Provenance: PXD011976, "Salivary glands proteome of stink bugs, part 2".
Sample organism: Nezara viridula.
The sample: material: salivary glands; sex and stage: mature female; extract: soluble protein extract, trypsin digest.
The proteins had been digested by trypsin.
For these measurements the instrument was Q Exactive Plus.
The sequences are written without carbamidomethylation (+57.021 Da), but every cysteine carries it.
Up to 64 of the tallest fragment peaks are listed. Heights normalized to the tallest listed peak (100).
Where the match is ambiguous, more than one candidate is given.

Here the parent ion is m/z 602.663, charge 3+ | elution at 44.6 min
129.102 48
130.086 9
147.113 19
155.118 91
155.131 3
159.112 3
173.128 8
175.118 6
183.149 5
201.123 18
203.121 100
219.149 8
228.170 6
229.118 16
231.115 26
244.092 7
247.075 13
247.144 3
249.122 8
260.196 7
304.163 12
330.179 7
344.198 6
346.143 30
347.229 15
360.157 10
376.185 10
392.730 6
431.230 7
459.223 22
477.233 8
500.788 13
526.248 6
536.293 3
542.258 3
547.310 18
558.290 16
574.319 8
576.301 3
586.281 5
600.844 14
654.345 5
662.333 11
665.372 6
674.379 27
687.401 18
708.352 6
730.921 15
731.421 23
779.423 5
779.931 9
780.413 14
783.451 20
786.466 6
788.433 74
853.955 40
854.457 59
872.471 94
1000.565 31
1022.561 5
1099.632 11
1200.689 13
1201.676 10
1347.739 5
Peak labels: 129.102 -> y1-18, 130.086 -> y1-17, 147.113 -> y1, 173.128 -> internal-TV-28, 201.123 -> internal-TV, 203.121 -> a2, 228.170 -> internal-VK, 229.118 -> internal-DL, 231.115 -> b2, 247.075 -> internal-MD, 249.122 -> internal-FT, 260.196 -> y2, 346.143 -> b3, 347.229 -> y3, 360.157 -> internal-MDL, 376.185 -> internal-DLF, 431.230 -> a4, 459.223 -> b4, 477.233 -> internal-DLFT, 500.788 -> y9^2+, 526.248 -> internal-PIDAE, 547.310 -> y5, 600.844 -> y11^2+, 662.333 -> y6, 665.372 -> y12-18^2+, 674.379 -> y12^2+, 730.921 -> y13^2+, 731.421 -> y13^2+ isotope, 779.423 -> y14-18^2+, 779.931 -> y14-18^2+ isotope, 788.433 -> y14^2+, 853.955 -> y15^2+, 854.457 -> y8-18, 872.471 -> y8, 1000.565 -> y9, 1099.632 -> y10, 1200.689 -> y11, 1347.739 -> y12
Proposed sequence: VMDLFTVKPIDAESIK
Conf.: high, 99%
Competing matches: none in contention
PTMs: none
Share of listed intensity explained: 75%
Bond coverage: 13 of 15
Source protein: transketolase (NEZAVI_LOCUS4462, A0A9P0EC84)
Protein positions: 531-546
Neutral mass: 1804.967 Da